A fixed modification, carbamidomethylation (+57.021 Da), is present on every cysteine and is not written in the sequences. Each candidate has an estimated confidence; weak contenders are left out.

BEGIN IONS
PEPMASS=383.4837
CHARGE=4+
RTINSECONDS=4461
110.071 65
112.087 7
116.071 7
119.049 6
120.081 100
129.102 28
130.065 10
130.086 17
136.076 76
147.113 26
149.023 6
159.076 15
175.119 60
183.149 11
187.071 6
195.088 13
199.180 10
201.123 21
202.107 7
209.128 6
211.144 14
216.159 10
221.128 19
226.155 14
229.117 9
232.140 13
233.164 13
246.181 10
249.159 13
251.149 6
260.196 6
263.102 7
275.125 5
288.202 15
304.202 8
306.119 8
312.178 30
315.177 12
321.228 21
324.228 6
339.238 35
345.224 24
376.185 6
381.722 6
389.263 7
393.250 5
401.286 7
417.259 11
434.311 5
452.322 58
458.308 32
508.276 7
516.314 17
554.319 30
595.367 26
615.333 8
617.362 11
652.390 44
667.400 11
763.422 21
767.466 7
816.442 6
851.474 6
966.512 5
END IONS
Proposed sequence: KPIIIDAQGHLLGR 0.99
Modified residues: none | Chemical formula: C69H119N21O18 | Calculated mass: 1529.9042 Da | Error: +1.0 ppm | Protein's organism: Schistosoma mansoni | Neutral mass: 1529.906 Da
Marked peaks:
immonium H 110.07
immonium R-NH3 112.09
y1 175.12
b2-NH3 209.13
b2 226.16
y2 232.14
b3-H2O 321.23
int PII 324.23
b3 339.24
y3 345.22
b4-H2O 434.31
b4 452.32
y4 458.31
y5 595.37
y6 652.39
y7-NH3 763.42
y9 966.51

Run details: organism=Schistosoma mansoni. The sample: material: male head; time: adult, 45 days after mouse infection; sex: male. The peptides result from digestion with trypsin.